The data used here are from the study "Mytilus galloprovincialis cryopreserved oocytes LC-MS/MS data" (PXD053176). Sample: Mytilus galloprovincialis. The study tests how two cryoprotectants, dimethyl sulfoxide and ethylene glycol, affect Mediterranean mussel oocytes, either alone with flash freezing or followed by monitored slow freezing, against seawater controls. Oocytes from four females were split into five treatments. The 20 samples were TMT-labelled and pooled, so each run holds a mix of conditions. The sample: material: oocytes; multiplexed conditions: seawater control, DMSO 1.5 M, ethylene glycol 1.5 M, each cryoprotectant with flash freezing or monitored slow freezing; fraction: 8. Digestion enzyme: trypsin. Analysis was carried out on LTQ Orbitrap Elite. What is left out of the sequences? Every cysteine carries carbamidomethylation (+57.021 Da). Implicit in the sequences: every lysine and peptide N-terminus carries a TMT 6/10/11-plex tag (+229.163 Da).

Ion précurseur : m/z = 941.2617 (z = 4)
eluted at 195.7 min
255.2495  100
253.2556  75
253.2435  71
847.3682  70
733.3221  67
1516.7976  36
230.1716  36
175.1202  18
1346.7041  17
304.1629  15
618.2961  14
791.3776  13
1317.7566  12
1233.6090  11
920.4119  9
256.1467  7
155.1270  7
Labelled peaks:
* 175.12 = y1
* 304.16 = y2
* 791.38 = y6
* 920.41 = y7
* 1233.61 = y10
* 1346.70 = y11
* 1516.80 = y13
* 618.30 = b4
* 733.32 = b5
* 847.37 = b6
* 230.17 = intact tag
Rank 1: GESDDNPWSTNVKKGILSLLEMNLEER (confidence 0.90)
Formula: C155[13C]12H272N39[15N]3O53S
Calculated monoisotopic mass: 3760.9914 Da
Precursor mass error: +7.0 ppm
Backbone bonds with an ion: 10 of 26
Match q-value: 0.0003
Order taken from the database: G1-D4, P7-K14, G15-I16, S18-L20, M22-E25